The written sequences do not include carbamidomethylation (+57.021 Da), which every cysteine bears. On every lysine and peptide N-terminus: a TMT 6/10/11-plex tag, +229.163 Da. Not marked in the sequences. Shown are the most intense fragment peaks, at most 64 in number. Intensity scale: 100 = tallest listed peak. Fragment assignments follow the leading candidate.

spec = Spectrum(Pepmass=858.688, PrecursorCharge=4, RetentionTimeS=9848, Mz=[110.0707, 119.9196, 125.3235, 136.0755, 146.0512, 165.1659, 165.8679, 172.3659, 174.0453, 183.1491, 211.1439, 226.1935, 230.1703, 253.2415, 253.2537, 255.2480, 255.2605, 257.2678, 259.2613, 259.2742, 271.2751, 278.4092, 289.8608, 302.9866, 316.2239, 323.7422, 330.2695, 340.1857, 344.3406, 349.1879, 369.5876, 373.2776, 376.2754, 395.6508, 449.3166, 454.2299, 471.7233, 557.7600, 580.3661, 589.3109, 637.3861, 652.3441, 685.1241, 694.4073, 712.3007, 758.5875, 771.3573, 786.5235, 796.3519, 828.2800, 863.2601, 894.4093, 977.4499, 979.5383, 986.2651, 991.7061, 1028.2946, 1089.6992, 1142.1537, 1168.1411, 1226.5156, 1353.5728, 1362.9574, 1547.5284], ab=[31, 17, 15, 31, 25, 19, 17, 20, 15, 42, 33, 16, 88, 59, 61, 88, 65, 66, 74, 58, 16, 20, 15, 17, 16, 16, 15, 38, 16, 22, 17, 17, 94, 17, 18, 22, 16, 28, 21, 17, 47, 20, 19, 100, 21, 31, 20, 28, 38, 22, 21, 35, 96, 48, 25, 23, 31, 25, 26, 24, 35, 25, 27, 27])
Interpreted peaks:
  376.28 y(1)
  580.37 y(3)
  637.39 y(4)
  694.41 y(5)
  979.54 y(8)
  589.31 b(4)
  977.45 b(7)
  557.76 b(8)^2+
  796.35 b(12)^2+
  894.41 b(14)^2+
  340.19 internal-PIE
  454.23 internal-PIEN
  110.07 immonium H
  230.17 cleaved tag
Best match: GSNTCEVHFDNTPVPIENVIGEVGGGFK (good, 90%)
Formula: C145[13C]8H237N37[15N]2O48S; Bonds covered: 10 of 27; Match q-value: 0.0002; Protein's organism: Mytilus galloprovincialis; Observed mass: 3430.723 Da

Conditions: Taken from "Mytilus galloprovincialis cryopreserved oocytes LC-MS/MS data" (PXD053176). The material is from Mytilus galloprovincialis. Experimental condition: material: oocytes; multiplexed conditions: seawater control, DMSO 1.5 M, ethylene glycol 1.5 M, each cryoprotectant with flash freezing or monitored slow freezing; fraction: 5. Digestion of the proteins employed trypsin. Instrument of acquisition: LTQ Orbitrap Elite.